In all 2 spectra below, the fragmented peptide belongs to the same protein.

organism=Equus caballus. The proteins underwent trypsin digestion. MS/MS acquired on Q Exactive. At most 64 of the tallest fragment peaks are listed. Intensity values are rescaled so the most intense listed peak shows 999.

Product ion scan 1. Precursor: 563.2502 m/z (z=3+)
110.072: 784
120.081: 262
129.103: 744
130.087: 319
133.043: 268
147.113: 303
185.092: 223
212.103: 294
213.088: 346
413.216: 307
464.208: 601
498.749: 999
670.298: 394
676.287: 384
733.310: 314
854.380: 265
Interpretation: RFC(cam)PDGTPSPC(cam)HEK
Chance of being right: 99%
What each peak is:
m/z 147.113: y1
m/z 413.216: y3
m/z 670.298: y5
m/z 854.380: y7
m/z 464.208: b3
m/z 676.287: b5
m/z 733.310: b6
m/z 129.103: y1-H2O
m/z 130.087: y1-NH3
m/z 185.092: PS internal
m/z 213.088: PD internal
m/z 110.072: imm(H)
m/z 120.081: imm(F)
m/z 133.043: imm(C(cam))

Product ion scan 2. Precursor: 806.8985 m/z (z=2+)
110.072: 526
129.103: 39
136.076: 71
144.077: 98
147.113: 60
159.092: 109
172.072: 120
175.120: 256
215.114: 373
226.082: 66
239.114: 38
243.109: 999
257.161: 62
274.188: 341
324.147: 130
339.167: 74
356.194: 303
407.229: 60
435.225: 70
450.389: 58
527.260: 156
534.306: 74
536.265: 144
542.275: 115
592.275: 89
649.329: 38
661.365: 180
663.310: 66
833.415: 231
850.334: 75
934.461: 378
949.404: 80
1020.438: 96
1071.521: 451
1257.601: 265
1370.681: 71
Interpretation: (cam)-NALWHTGDTASQVR
Chance of being right: 85%
What each peak is:
m/z 175.120: y1
m/z 274.188: y2
m/z 661.365: y6
m/z 833.415: y8
m/z 934.461: y9
m/z 1071.521: y10
m/z 536.265: y10²⁺
m/z 1257.601: y11
m/z 1370.681: y12
m/z 172.072: b1
m/z 243.109: b2
m/z 356.194: b3
m/z 542.275: b4
m/z 257.161: y2-NH3
m/z 527.260: y10-H2O²⁺
m/z 226.082: b2-NH3
m/z 339.167: b3-NH3
m/z 144.077: a1
m/z 215.114: a2
m/z 239.114: HT internal
m/z 324.147: WH internal
m/z 110.072: imm(H)
m/z 159.092: imm(W)

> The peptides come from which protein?
Cartilage oligomeric matrix protein (COMP, F6U3D3).

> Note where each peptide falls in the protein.
RFCPDGTPSPCHEK (231-244), NALWHTGDTASQVR (656-669).

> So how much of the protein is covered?
4% (28 of 761 residues).